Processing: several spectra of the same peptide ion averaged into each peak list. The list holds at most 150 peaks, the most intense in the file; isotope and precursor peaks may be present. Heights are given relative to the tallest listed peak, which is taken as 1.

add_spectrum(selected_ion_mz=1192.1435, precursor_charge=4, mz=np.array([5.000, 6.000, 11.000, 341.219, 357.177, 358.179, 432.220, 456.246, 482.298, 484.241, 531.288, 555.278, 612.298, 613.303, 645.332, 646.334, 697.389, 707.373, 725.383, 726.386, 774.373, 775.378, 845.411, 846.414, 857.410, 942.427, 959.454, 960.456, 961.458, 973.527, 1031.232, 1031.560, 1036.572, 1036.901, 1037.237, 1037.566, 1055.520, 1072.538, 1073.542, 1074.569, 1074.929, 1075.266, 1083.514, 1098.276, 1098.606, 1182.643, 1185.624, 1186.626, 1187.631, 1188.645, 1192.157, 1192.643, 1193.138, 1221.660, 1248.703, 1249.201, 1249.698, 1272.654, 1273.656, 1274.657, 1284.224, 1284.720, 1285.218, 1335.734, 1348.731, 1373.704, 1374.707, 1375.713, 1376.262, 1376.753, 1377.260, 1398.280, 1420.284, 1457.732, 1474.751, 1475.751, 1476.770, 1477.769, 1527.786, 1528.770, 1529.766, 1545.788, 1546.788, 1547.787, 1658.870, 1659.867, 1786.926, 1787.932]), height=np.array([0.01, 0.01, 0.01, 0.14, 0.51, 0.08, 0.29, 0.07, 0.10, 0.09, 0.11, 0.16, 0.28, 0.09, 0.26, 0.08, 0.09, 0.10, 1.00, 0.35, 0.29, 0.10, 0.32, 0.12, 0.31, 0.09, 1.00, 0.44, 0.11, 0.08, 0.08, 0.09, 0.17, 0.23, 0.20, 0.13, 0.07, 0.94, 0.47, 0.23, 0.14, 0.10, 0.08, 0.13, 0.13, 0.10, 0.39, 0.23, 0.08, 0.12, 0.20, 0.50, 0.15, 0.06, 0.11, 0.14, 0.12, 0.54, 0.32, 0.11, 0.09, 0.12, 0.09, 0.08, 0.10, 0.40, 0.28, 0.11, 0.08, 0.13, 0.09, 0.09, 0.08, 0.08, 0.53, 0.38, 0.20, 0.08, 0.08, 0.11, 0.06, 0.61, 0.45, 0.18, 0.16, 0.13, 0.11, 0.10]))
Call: IGADPTGLPFNSVIALELHGGKPLSPLVNAGAIATTSLINAENVEQR
Estimated probability: 0.90
Elemental formula: C211H346N58O67
Cleavages seen: 19 of 46
Residues the ladder does not order: I1-D4, P5-T6, P9-H19, G20-A30, G31-A32, E45-R47
Peak assignments: 432.220 y3, 531.288 y4, 645.332 y5, 774.373 y6, 845.411 y7, 959.454 y8, 1072.538 y9, 1185.624 y10, 1272.654 y11, 1373.704 y12, 1474.751 y13, 1545.788 y14, 1658.870 y15, 1786.926 y17, 357.177 b4, 555.278 b6, 612.298 b7, 725.383 b8, 973.527 b19 2+, 1036.572 b32 3+, 942.427 y8-NH3, 1055.520 y9-NH3, 1457.732 y13-NH3, 1527.786 y14-H2O, 1528.770 y14-NH3, 707.373 b8-H2O, 697.389 a8, 1192.157 prec 4+, 341.219 int(LIN), 358.179 b4 isotope, 613.303 b7 isotope, 646.334 y5 isotope, 726.386 b8 isotope, 775.378 y6 isotope, 846.414 y7 isotope, 960.456 y8 isotope, 961.458 y8 2nd isotope, 1036.901 b32 3+ isotope, 1037.237 b32 3+ 2nd isotope, 1037.566 b32 3+ 3rd isotope, 1073.542 y9 isotope, 1186.626 y10 isotope, 1187.631 y10 2nd isotope, 1188.645 y10 3rd isotope, 1273.656 y11 isotope, 1274.657 y11 2nd isotope, 1374.707 y12 isotope, 1375.713 y12 2nd isotope, 1475.751 y13 isotope, 1476.770 y13 2nd isotope, 1477.769 y13 3rd isotope, 1529.766 y14-NH3 isotope, 1546.788 y14 isotope, 1547.787 y14 2nd isotope, 1659.867 y15 isotope, 1787.932 y17 isotope

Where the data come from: This one is from Escherichia coli. Fragment ions were generated by HCD.